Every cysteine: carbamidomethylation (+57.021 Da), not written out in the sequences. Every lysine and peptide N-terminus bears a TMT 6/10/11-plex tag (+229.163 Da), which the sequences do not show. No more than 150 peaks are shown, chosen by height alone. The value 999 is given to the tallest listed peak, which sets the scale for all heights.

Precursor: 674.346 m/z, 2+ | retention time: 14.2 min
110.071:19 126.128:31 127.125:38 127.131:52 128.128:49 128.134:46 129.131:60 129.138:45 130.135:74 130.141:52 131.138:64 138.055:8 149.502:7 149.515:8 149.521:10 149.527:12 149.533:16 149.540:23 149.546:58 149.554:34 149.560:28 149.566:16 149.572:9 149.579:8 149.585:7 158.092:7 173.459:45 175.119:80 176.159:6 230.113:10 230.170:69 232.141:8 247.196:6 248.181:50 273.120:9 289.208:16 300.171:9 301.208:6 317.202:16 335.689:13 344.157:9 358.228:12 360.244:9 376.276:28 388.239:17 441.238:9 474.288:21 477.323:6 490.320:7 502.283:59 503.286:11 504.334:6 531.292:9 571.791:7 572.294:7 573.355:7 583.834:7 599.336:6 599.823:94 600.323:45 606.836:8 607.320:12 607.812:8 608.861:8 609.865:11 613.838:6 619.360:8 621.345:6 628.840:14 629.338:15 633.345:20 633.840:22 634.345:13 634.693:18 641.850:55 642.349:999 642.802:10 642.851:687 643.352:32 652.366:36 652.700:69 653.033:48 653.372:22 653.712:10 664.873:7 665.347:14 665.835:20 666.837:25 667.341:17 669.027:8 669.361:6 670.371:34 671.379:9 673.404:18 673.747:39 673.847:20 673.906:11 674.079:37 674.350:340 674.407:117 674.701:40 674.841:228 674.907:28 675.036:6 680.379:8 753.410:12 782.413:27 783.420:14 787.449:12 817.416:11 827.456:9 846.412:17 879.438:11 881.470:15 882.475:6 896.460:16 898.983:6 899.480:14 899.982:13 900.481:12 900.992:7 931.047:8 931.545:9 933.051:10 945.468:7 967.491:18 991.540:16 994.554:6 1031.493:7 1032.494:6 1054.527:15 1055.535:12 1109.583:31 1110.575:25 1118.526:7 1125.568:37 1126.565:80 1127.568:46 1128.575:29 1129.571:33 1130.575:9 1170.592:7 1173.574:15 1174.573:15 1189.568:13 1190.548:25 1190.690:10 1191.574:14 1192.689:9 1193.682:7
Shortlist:
1. SANPAM[Oxidation]QLDR (strong)
Molecular formula: C52[13C]4H95N16[15N]O19S | Bonds covered: 8 of 9 | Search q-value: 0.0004 | Species: Homo sapiens
Explained peaks:
126.128	reporter ion
127.125	reporter ion
127.131	reporter ion
128.128	reporter ion
128.134	reporter ion
129.131	reporter ion
129.138	reporter ion
130.135	reporter ion
130.141	reporter ion
131.138	reporter ion
158.092	y1-NH3
175.119	y1
230.170	tag ion
273.120	y2-NH3
289.208	a1
317.202	b1
360.244	a2
388.239	b2
474.288	a3
502.283	b3
503.286	b3 iso1
531.292	y4
599.336	b4
642.349	precursor-CH4SO++
642.851	precursor-CH4SO++ iso1
643.352	precursor-CH4SO++ iso2
652.366	b5-H2O
653.372	b5-H2O iso1
665.347	precursor-H2O++
665.835	precursor-NH3++
670.371	b5
671.379	b5 iso1
674.350	precursor++
753.410	b6-CH4SO
782.413	y7-CH4SO
783.420	y7-CH4SO iso1
846.412	y7
881.470	b7-CH4SO
882.475	b7-CH4SO iso1
896.460	y8-CH4SO
945.468	b7
967.491	y9-CH4SO
994.554	b8-CH4SO
1031.493	y9
1032.494	y9 iso1
1109.583	b9-CH4SO
1173.574	b9
1174.573	b9 iso1

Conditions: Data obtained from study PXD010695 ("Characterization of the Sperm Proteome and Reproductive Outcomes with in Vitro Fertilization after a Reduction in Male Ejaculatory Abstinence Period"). Source organism: Homo sapiens. Sample conditions: material: sperm from semen; clinical group: normal. For digestion, trypsin was used. Instrument: Orbitrap Fusion (fragmentation by HCD).